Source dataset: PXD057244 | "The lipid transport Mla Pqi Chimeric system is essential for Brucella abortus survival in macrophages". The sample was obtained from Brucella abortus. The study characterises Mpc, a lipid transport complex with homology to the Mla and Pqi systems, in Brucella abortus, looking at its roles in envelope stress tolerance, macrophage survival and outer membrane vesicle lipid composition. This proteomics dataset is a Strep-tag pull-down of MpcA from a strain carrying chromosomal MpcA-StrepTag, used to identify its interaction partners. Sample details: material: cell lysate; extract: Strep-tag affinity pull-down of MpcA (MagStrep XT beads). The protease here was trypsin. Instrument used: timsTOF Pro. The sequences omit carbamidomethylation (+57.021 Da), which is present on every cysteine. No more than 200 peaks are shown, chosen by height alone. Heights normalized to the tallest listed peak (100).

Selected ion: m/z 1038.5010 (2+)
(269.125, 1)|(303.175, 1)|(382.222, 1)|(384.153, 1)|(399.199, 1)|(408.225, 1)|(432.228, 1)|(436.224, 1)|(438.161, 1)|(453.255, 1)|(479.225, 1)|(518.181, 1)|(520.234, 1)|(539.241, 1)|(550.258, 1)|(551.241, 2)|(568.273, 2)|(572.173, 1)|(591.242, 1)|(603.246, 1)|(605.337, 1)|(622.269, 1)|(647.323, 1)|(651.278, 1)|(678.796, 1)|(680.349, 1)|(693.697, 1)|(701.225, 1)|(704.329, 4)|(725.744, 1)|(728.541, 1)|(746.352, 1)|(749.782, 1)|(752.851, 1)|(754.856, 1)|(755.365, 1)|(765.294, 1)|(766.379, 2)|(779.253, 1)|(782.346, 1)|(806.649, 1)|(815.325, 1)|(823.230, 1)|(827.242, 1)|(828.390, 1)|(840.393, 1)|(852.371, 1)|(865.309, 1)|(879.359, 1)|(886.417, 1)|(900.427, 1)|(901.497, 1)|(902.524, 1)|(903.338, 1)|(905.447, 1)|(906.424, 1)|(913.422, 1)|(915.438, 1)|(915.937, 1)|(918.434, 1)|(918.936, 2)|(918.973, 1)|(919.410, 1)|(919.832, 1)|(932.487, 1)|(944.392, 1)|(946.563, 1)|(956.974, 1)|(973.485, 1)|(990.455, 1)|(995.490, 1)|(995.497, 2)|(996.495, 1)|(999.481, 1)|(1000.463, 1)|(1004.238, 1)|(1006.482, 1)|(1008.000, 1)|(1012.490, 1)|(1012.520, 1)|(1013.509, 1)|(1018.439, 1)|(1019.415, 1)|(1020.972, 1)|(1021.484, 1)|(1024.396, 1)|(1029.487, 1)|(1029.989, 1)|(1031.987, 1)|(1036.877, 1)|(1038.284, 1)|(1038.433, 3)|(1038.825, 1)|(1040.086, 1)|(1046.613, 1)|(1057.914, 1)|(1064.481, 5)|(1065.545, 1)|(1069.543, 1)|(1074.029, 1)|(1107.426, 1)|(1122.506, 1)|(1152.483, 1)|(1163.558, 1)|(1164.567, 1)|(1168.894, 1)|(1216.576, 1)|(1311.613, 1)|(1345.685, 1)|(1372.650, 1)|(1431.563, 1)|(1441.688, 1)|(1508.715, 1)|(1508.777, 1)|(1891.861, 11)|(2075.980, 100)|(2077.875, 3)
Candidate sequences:
1. ALGPNDPTFVGM[+15.9949]GVSGGAEGAR, very likely
Modified residues: oxidation on M12; Bonds covered: 11 of 21; Organism: Brucella abortus
Fragment assignments: 2075.980 is prec, 1891.861 is y20, 1064.481 is y12, 704.329 is y8, 568.273 is b6, 766.379 is b8, 551.241 is b6-NH3, 995.497 is b10-NH3, 1029.989 is prec-H2O^2 iso1, 1163.558 is y13, 1029.487 is prec-H2O^2, 996.495 is b10-NH3 iso1, 1069.543 is b11, 453.255 is b5, 384.153 is internal GPND, 1164.567 is y13 iso1, 647.323 is b7-H2O, 269.125 is internal GPN, 303.175 is y3, 550.258 is b6-H2O, 746.352 is y16-NH3^2, 1216.576 is b12, 432.228 is y4, 754.856 is y16^2, 436.224 is b5-NH3, 1012.520 is b10, 1508.715 is y16, 1372.650 is b14, 1441.688 is b15-H2O